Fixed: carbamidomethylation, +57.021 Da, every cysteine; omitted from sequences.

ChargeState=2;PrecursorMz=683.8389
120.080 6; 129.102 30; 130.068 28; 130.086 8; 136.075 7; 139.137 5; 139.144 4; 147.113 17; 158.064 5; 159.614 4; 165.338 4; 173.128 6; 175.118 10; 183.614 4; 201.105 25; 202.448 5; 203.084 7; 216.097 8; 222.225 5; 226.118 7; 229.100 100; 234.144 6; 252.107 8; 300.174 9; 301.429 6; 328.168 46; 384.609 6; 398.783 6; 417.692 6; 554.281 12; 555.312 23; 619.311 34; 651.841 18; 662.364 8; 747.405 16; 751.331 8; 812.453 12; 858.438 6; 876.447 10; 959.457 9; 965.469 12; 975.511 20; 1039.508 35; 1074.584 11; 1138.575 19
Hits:
#1 [Delta:H(2)C(2)]-MAVYEKPEM[Oxidation]VK (confidence 85%)
Modified residues: an acetaldehyde adduct on the N-terminus and oxidation on M9
Calculated mass: 1365.6672 Da
Taxon: Flavobacterium johnsoniae
Fragment matches:
147.11,y(1)
619.31,y(5)
747.41,y(6)
876.45,y(7)
1039.51,y(8)
1138.58,y(9)
158.06,b(1)
229.10,b(2)
328.17,b(3)
129.10,y(1)-18
130.09,y(1)-17
555.31,y(5)-64
812.45,y(7)-64
858.44,y(7)-18
975.51,y(8)-64
1074.58,y(9)-64
130.07,a(1)
201.11,a(2)
300.17,a(3)
651.84,precursor-64(2+)
136.08,imm(Y)

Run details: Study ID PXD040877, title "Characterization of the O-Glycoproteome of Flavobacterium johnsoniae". The sample was taken from Flavobacterium johnsoniae UW101. Sample conditions: strain: UW101; extract: SDS-PAGE gel bands, trypsin digest. Digestion enzyme: trypsin. Acquired on Orbitrap Fusion Lumos.